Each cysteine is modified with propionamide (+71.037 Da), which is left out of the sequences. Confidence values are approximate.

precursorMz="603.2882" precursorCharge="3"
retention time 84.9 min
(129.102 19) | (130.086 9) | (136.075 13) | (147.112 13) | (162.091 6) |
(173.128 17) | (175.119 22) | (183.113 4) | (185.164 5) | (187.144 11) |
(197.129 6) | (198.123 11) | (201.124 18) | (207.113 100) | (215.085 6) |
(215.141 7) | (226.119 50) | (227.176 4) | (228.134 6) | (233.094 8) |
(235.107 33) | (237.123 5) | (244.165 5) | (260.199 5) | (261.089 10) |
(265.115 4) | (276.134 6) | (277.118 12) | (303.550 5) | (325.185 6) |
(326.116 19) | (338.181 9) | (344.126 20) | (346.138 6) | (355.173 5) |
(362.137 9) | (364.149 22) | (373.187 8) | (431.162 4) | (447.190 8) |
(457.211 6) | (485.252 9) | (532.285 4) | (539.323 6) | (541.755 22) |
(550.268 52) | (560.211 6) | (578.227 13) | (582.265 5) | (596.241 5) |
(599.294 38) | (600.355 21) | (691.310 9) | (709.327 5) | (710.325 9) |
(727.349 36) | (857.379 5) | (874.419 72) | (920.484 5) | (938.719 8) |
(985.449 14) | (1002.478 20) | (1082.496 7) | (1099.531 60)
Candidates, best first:
- SFEMTIPQFQNFYR (almost certain)
Modified residues: none; Elemental formula: C84H118N20O23S; Monoisotopic mass: 1806.8399 Da; Mass error: +1.6 ppm; Bonds covered: 11 of 13
Peaks accounted for: 136.075 immonium Y, 175.119 y1, 187.144 internal TI-CO, 197.129 internal TI-H2O, 198.123 internal PQ-CO, 207.113 a2, 215.085 internal MT-H2O, 215.141 internal TI, 226.119 internal PQ, 233.094 internal MT, 235.107 b2, 261.089 internal EM, 276.134 internal QF, 277.118 internal FE, 338.181 y2, 344.126 internal EMT-H2O, 346.138 b3-H2O, 362.137 internal EMT, 364.149 b3, 373.187 internal PQF, 485.252 y3, 541.755 y8-NH3++, 550.268 y8++, 578.227 b5-H2O, 582.265 y4-NH3, 596.241 b5, 599.294 y4, 691.310 b6-H2O, 709.327 b6, 710.325 y5-NH3, 727.349 y5, 874.419 y6, 985.449 y7-NH3, 1002.478 y7, 1082.496 y8-NH3, 1099.531 y8

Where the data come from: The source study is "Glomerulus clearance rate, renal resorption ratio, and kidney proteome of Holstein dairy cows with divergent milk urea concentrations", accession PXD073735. Organism(s): Bos taurus. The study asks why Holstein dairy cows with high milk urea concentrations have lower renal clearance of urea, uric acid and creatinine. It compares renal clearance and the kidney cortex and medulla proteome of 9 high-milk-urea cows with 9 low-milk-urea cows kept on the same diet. Conditions of this sample: strain: German Holstein; material: kidney cortex and medulla; medium: total mixed ration, 15% crude protein. Protease used: trypsin. Analysis was carried out on Q Exactive HF.